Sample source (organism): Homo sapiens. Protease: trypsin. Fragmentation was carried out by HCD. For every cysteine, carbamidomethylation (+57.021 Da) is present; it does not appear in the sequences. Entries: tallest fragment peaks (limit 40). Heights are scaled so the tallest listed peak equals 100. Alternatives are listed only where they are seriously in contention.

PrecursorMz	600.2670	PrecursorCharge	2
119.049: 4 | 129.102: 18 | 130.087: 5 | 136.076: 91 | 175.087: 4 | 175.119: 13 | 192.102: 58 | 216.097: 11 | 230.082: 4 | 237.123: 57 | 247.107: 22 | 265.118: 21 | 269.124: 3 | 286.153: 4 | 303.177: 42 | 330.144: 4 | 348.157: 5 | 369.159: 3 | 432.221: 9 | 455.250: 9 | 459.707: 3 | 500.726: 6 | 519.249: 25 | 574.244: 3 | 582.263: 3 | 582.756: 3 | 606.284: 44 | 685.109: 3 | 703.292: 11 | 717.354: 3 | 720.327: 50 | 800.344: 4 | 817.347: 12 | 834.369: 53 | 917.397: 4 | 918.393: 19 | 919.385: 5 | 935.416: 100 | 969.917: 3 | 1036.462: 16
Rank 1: YTTNNSSEQR
ID confidence: 99%
Monoisotopic mass: 1198.5214 Da
Share of listed intensity explained: 79%
Backbone bonds with an ion: 9 of 9
Protein match: Retinoic acid receptor alpha (RARA, P10276)
Taxon: Homo sapiens
Measured neutral mass: 1198.519 Da
Annotated peaks:
175.119 → y1
303.177 → y2
432.221 → y3
519.249 → y4
606.284 → y5
720.327 → y6
834.369 → y7
935.416 → y8
1036.462 → y9
265.118 → b2
286.153 → y2-NH3
817.347 → y7-NH3
918.393 → y8-NH3
247.107 → b2-H2O
348.157 → b3-H2O
237.123 → a2
216.097 → int. TN
136.076 → Imm-Y